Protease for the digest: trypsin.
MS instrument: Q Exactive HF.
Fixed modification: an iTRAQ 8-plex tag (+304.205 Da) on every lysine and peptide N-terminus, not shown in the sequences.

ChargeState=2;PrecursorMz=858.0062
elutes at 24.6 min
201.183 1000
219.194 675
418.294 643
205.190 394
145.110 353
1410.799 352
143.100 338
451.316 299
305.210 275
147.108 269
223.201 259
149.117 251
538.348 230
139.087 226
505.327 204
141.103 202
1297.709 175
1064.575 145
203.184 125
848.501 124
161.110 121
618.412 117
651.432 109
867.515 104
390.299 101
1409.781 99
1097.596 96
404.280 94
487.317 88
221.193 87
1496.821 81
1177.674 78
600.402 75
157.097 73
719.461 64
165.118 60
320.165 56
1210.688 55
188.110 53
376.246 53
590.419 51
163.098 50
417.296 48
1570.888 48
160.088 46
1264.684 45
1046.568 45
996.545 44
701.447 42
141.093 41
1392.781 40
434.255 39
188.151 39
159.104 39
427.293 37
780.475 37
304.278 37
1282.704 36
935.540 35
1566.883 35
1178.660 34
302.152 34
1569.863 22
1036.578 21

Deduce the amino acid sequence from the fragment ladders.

The precursor ion at m/z 858.0062 carries charge 2+, so its neutral mass is 1713.998 Da.

y fragments, read from the C-terminus, starting with one water and one proton (19.018):
y1 451.316: +432.298 = K(+304.21)
y2 538.348: +87.032 = S
y3 651.432: +113.084 = L/I
y4 780.475: +129.043 = E
y5 867.515: +87.040 = S
y6 996.545: +129.030 = E
y7 1097.596: +101.051 = T
y8 1210.688: +113.092 = L/I
y9 1297.709: +87.021 = S
Subtract the last y ion from the whole peptide (MH+): 417.30 = L/I with the terminal +304.21

b series, read from the N-terminus, beginning at a proton (1.007):
b1 418.294: +417.287 = L/I with the terminal +304.21
b2 505.327: +87.033 = S
b3 618.412: +113.085 = L/I
b4 719.461: +101.049 = T
b5 848.501: +129.040 = E
b6 935.540: +87.039 = S
b7 1064.575: +129.035 = E
b9 1264.684: +200.109 = a gap (could be L/I + S, or T + V, in either order)
Remaining mass between the last b ion and MH+ - H2O: 432.31 = K(+304.21)

The peptide assignment is LSLTESEISK, for which the calculated mass is 1713.997 Da. Telling L from I takes more than these masses.

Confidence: 0.99
Marked peaks: 305.210 = whole tag | 390.299 = a1+ | 418.294 = b1+ | 434.255 = y5++ | 451.316 = y1+ | 487.317 = b2-H2O+ | 505.327 = b2+ | 538.348 = y2+ | 590.419 = a3+ | 600.402 = b3-H2O+ | 618.412 = b3+ | 651.432 = y3+ | 701.447 = b4-H2O+ | 719.461 = b4+ | 780.475 = y4+ | 848.501 = b5+ | 867.515 = y5+ | 935.540 = b6+ | 996.545 = y6+ | 1036.578 = a7+ | 1046.568 = b7-H2O+ | 1064.575 = b7+ | 1097.596 = y7+ | 1210.688 = y8+ | 1264.684 = b9+ | 1297.709 = y9+